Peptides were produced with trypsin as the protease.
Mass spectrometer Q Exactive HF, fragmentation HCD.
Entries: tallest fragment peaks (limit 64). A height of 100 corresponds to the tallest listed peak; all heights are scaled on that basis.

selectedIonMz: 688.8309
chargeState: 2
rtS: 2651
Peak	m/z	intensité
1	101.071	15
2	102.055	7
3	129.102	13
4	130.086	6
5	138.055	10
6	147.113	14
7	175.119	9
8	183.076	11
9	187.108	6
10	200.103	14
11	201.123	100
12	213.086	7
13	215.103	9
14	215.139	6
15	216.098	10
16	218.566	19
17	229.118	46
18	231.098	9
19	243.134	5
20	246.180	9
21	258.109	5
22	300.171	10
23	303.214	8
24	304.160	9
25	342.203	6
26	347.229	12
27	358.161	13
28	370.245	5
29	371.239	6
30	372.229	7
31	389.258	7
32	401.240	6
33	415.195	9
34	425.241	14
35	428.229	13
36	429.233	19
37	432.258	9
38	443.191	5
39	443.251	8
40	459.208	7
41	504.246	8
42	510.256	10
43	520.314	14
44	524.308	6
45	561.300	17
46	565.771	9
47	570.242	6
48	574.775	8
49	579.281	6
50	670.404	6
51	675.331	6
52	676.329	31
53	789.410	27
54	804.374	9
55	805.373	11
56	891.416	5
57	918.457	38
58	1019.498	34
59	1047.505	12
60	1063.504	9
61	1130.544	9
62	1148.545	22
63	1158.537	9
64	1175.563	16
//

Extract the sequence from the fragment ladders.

For precursor m/z 688.8309 and charge 2+: neutral mass 1375.647 Da.

The y ions, taken from the C-terminus, build up from water plus a proton (19.018):
y1 147.113: +128.095 = K
y2 303.214: +156.101 = R
y3 432.258: +129.044 = E
y4 561.300: +129.042 = E
y5 676.329: +115.029 = D
y6 789.410: +113.081 = L/I
y7 918.457: +129.047 = E
y8 1019.498: +101.041 = T
y9 1148.545: +129.047 = E
From the last y ion to the whole peptide (MH+): 228.11 = a gap consistent with D + L/I, or E + V, or M + P

The b ions, taken from the N-terminus, build up from a proton (1.007):
b2 229.118: +228.111 = a gap consistent with D + L/I, or E + V, or M + P
b3 358.161: +129.043 = E
b4 459.208: +101.047 = T

What the steps support is [228.111]ETELDEERK; they leave the rest open. Mass does not tell L from I, so L stands for either.

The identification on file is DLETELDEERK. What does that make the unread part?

228.111 = DL (calculated 228.111)
Peptide mass: 1375.647 Da (calculated).

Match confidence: 99%
Annotation:
y1+: 147.113
y2+: 303.214
y3+: 432.258
y4+: 561.300
y5+: 676.329
y6+: 789.410
y7+: 918.457
y8+: 1019.498
y8++: 510.256
y9+: 1148.545
y9++: 574.775
b2+: 229.118
b3+: 358.161
b4+: 459.208
y1-H2O+: 129.102
y1-NH3+: 130.086
y9-H2O++: 565.771
b5-H2O+: 570.242
a2+: 201.123
internal-ET-H2O: 213.086
internal-LE-CO: 215.139
internal-ET: 231.098
internal-LE: 243.134
internal-EER: 415.195
imm E: 102.055